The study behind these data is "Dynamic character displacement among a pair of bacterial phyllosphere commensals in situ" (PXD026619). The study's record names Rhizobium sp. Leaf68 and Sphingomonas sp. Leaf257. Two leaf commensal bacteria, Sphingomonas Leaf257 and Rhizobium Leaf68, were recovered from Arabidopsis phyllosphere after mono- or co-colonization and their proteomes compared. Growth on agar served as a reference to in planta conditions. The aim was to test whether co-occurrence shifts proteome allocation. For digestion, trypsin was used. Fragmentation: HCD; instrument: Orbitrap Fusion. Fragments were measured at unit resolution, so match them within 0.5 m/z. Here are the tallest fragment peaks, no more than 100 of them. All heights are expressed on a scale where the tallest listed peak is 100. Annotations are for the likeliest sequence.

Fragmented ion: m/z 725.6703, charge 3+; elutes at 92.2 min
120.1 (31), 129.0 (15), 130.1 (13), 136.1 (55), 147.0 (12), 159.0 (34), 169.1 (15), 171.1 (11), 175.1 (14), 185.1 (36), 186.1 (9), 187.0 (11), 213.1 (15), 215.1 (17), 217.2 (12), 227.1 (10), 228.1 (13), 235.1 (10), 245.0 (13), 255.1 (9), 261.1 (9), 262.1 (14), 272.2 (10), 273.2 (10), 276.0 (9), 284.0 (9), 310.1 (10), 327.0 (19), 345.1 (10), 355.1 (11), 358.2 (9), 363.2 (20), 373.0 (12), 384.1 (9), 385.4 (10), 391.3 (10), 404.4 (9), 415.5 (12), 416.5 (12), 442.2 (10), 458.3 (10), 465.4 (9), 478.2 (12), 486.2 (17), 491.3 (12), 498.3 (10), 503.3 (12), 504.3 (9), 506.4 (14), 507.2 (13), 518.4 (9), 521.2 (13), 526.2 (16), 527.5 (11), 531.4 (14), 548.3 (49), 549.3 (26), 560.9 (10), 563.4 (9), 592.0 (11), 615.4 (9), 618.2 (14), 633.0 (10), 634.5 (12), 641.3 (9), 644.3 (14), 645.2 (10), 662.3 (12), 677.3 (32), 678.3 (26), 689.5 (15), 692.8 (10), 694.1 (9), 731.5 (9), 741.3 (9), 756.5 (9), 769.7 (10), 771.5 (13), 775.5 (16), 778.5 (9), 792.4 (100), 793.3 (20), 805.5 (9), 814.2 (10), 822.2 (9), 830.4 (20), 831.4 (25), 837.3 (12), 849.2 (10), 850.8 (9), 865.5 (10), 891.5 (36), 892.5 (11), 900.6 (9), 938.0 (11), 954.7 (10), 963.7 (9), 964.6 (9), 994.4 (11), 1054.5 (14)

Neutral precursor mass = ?
Using (m/z − 1.00728) × 3, the mass is 2173.989 Da.

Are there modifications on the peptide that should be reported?
No modification to report.

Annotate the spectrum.
y1 (175.1); y3 (363.2); y4 (491.3); y5 (548.3); y6 (677.3); y7 (792.4); y8 (891.5); y9 (1054.5); b6 (662.3); b6-H2O (644.3); Imm-F (120.1); Imm-Y (136.1); y7 13C (793.3); y8 13C (892.5)

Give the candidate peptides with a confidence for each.
GTWGFISATAEYVDEGQTSR [high, 99%]

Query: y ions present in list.
y1, y3, y4, y5, y6, y7, y8 and y9.